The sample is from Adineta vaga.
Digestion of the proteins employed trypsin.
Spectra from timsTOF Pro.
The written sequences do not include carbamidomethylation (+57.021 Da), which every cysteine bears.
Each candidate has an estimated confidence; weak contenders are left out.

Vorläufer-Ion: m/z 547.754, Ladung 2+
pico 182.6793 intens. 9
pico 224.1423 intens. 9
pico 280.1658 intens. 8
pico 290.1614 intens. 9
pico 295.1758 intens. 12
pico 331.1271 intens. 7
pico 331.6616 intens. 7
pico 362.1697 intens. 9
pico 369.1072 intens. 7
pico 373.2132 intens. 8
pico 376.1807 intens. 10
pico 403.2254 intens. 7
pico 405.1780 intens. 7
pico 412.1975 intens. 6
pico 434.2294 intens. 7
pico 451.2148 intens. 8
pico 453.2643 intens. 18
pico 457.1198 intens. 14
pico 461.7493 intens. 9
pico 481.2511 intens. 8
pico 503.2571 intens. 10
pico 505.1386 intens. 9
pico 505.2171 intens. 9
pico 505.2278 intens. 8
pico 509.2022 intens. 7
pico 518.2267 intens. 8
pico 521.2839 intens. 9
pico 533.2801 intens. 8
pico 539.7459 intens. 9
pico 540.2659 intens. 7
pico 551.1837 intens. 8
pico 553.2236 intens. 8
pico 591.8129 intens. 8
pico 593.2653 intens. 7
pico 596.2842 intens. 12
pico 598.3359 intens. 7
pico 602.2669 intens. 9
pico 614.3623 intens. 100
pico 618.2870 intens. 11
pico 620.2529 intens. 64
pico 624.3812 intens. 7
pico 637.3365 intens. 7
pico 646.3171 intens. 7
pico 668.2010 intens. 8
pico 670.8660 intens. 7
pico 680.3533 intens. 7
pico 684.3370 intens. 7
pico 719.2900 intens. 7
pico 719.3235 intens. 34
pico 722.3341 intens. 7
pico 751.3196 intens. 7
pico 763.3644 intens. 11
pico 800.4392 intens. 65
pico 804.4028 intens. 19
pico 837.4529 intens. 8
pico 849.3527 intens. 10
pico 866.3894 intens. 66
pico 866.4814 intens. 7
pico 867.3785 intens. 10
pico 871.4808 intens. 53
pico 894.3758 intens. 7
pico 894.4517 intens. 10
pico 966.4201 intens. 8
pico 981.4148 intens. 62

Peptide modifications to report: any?
No, none.

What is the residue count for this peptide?
A total of 9 residues.

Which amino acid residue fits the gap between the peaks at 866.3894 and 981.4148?
The separation is 115.0254, consistent with aspartate (D) at residue mass 115.0269.

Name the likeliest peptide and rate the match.
LDFVDENDK
Match probability: 0.99

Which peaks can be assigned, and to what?
  505.2278 y4
  620.2529 y5
  866.3894 y7
  981.4148 y8
  719.3235 b6
  362.1697 internal-DFV

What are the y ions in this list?
y4, y5, y7 and y8.

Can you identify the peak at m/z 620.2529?
At m/z 620.2529 the ion is y5, which denotes the last 5 residues (DENDK), charge 1+.

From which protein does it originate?
Major vault protein (EDS130_LOCUS29728, A0A815CEV5, Adineta ricciae), residues 129 to 137 (shared; other genes: 3).

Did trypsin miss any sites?
Zero missed sites.